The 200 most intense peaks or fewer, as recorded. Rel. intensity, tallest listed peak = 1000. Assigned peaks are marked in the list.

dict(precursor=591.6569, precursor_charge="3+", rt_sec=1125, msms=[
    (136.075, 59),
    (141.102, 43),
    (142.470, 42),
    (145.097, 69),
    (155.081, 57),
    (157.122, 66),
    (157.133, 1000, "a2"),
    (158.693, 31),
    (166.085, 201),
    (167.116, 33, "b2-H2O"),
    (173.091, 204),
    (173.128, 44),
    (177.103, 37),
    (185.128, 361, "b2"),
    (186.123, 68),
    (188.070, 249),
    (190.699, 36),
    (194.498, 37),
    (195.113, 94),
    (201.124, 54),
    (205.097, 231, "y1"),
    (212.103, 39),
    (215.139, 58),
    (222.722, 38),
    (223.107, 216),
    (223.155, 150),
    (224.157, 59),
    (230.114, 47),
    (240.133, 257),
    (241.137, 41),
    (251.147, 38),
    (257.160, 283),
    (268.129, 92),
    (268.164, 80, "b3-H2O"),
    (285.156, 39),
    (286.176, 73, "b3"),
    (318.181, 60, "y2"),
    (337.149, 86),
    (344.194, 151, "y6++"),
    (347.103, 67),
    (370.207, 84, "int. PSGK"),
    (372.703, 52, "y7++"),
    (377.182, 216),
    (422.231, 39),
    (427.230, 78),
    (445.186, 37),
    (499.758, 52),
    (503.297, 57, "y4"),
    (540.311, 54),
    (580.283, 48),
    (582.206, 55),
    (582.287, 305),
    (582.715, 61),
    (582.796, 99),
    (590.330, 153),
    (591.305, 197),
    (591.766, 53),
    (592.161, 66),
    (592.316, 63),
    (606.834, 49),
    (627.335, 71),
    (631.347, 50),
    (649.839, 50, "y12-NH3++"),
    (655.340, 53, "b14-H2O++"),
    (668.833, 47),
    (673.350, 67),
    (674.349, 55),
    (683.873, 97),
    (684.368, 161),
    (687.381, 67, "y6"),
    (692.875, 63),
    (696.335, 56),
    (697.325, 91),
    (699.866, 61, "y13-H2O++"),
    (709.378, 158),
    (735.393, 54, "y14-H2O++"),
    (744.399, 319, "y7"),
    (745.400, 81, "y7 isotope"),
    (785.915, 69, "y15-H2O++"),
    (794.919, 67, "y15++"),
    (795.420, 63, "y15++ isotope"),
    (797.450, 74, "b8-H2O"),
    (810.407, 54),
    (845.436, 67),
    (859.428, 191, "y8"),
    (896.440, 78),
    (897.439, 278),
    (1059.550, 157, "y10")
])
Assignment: AITATQKTVDGPSGKLW - 99%
Mods: none
Mass error: +1.1 ppm
Matched intensity: 37%
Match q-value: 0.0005
Specificity: one end was not made by the enzyme
Stretches of unproven order: A1-I2, A4-K7, T8-V9, P12-S13, G14-K15

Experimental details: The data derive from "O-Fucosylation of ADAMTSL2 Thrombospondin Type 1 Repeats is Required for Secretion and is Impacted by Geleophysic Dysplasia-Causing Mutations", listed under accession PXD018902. Sample source (organism): Mus musculus. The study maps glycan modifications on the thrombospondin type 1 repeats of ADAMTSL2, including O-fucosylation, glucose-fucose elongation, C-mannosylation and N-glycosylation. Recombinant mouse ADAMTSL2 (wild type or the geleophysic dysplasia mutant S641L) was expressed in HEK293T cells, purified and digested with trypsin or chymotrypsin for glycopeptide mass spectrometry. Digestion enzyme: chymotrypsin. Instrument and fragmentation method: Q Exactive, HCD.